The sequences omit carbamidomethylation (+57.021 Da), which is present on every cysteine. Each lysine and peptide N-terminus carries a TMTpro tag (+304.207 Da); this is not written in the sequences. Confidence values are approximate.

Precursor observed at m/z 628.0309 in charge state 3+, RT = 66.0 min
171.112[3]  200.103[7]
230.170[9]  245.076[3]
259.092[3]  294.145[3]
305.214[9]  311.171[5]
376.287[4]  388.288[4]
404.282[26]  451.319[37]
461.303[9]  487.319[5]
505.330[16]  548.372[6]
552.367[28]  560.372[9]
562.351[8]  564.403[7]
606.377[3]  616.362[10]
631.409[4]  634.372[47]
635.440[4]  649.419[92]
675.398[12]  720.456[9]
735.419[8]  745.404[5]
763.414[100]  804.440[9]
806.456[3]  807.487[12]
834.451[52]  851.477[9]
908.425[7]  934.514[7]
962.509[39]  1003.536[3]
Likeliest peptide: VTEEAQISAPTK
Match confidence: secure
PTMs: only the fixed ones | Chemical formula: C70[13C]14H142N16[15N]4O27 | Theoretical neutral mass: 1881.0704 Da | Mass error: +0.2 ppm | Share of listed intensity explained: 83% | Cleavages seen: 11 of 11 | Neutral mass: 1881.071 Da | Residues whose order the peaks leave open: none
Peak identities: 451.32 is y1 | 552.37 is y2 | 649.42 is y3 | 720.46 is y4 | 807.49 is y5 | 404.28 is b1 | 505.33 is b2 | 634.37 is b3 | 763.41 is b4 | 834.45 is b5 | 962.51 is b6 | 631.41 is y3-H2O | 487.32 is b2-H2O | 616.36 is b3-H2O | 745.40 is b4-H2O | 376.29 is a1 | 606.38 is a3 | 735.42 is a4 | 806.46 is a5 | 934.51 is a6 | 200.10 is internal AQ | 259.09 is internal EE | 305.21 is intact tag

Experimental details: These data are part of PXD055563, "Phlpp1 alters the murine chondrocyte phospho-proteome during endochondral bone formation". Sample origin: Mus musculus. Digestion was done with trypsin. Instrument: Orbitrap Fusion Lumos.